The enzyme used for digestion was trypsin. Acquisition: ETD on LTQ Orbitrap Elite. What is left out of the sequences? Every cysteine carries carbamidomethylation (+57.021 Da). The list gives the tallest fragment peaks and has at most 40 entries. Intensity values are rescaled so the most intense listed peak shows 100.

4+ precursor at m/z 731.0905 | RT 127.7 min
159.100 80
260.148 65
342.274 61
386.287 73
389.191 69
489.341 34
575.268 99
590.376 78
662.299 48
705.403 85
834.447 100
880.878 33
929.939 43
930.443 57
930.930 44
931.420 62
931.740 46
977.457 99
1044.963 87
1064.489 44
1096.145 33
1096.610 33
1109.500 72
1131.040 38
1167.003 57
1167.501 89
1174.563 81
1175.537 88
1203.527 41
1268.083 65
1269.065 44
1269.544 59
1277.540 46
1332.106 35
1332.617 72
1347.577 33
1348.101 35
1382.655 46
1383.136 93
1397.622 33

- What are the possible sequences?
  1. LVRFGDEDITWQDEHSAPFSWETR (confidence 0.99)

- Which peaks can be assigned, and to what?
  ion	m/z
c(7)	834.447
z(4)	575.268
z(8)	977.457
z(19)++ M+1	1167.501
z(17)++	1044.963
c(6)	705.403
c(20)++	1174.563
z(1)	159.100
c(5)	590.376
c(3)	386.287
c(22)++ M+1	1332.617
z(3)	389.191
z(2)	260.148
z(23)+++	931.420
c(15)++ M+1	930.443
z(19)++	1167.003
z(5)	662.299
z(9)	1064.489
c(15)++	929.939
c(19)++	1131.040
c(22)++	1332.106

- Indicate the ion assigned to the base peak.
  The ion observed at m/z 834.447 is c(7). It represents the first 7 residues (LVRFGDE), charge 1+.

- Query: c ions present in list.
  c3, c5, c6, c7, c15, c19, c20 and c22.

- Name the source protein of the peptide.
  Uncharacterized protein C1orf198 homolog (Q8C3W1), residues 106 to 129.

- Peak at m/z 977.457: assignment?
  m/z 977.457 is identified as z(8), representing the last 8 residues (APFSWETR), charge 1+.